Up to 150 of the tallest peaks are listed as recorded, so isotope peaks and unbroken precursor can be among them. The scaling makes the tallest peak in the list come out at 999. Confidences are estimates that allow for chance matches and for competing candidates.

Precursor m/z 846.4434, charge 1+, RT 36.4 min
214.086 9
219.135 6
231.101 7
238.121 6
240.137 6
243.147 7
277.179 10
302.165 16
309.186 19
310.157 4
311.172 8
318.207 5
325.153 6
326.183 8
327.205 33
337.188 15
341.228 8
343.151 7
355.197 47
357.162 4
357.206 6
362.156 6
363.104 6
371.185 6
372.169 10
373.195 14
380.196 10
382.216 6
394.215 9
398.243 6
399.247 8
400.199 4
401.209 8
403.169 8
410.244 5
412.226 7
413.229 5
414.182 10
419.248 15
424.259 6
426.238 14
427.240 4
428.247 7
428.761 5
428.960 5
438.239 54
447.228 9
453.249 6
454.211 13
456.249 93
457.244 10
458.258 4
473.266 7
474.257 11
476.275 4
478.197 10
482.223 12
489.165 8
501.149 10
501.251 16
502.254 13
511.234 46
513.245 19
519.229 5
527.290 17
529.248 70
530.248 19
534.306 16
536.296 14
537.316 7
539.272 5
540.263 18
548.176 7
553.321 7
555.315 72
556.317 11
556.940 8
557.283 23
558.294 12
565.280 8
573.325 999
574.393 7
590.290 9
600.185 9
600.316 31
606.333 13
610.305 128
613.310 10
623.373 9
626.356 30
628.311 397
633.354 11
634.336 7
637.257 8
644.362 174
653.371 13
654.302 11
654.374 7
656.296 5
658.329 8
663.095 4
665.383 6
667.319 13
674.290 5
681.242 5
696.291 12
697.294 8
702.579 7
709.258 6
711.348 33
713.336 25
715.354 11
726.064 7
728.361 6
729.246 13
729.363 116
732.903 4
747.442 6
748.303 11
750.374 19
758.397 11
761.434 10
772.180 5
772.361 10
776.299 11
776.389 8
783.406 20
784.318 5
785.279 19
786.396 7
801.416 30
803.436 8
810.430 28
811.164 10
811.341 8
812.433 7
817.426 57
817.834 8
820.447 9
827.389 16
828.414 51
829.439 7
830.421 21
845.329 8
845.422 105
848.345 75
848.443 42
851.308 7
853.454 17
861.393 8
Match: AMAPGTVTV, probability 99%
Molecular formula: C36H63N9O12S; Precursor error: +5.2 ppm; Share of listed intensity explained: 61%; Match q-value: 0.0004; Source protein: Zinc finger protein ZFAT (ZFAT, Q9P243); Residues: 1153-1161
Peak identities:
219.14: y2
318.21: y3
355.20: internal-PGTV
357.16: internal-MAPG
419.25: y4
456.25: internal-PGTVT
458.26: y5-H2O
476.28: y5
501.25: a6
511.23: b6-H2O
529.25: b6
530.25: b6 iso1
555.32: y6-H2O
556.32: y6-H2O iso1
573.33: y6
600.32: a7
610.31: b7-H2O
626.36: y7-H2O
628.31: b7
644.36: y7
711.35: b8-H2O
729.36: b8
828.41: precursor-H2O

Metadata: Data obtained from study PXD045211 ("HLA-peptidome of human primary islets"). organism=Homo sapiens. Peptides analyzed as is, no protease digest. Spectrometer: timsTOF SCP.